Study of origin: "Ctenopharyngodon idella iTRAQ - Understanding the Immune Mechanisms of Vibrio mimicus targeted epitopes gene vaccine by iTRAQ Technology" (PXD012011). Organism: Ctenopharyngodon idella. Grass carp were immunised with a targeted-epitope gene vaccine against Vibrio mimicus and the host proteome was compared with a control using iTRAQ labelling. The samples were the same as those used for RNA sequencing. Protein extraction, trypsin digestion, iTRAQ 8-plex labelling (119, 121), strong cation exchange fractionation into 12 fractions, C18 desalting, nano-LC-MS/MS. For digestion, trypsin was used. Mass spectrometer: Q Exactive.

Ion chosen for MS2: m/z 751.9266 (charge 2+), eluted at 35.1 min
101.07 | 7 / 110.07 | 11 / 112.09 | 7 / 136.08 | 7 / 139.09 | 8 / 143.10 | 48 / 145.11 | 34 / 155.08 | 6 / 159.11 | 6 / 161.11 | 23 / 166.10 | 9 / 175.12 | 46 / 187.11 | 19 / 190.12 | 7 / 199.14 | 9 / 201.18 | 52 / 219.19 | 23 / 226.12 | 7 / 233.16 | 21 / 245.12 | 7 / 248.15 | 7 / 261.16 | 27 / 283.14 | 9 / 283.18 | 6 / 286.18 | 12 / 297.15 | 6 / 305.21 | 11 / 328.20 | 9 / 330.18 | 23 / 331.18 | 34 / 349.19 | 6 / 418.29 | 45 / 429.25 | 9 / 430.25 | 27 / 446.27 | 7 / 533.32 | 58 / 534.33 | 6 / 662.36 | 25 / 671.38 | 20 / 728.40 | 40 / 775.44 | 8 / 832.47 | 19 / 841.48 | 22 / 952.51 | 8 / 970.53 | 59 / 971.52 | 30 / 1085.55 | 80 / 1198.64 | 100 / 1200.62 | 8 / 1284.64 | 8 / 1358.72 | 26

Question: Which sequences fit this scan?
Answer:
1. [+304.2054]-IDEIGPQALSR	0.99

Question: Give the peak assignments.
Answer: 101.07: Q immonium; 112.09: R-NH3 immonium; 155.08: internal-GP; 175.12: y_1; 226.12: internal-PQ; 245.12: y_2-NH3; 283.14: internal-GPQ; 297.15: internal-PQA; 305.21: cleaved tag; 418.29: b_1; 429.25: y_4-NH3; 446.27: y_4; 533.32: b_2; 662.36: b_3; 671.38: y_6; 728.40: y_7; 775.44: b_4; 832.47: b_5; 841.48: y_8; 952.51: y_9-H2O; 970.53: y_9; 1085.55: y_10

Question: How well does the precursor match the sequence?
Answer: Calc. m/z 751.9276, error -1.4 ppm.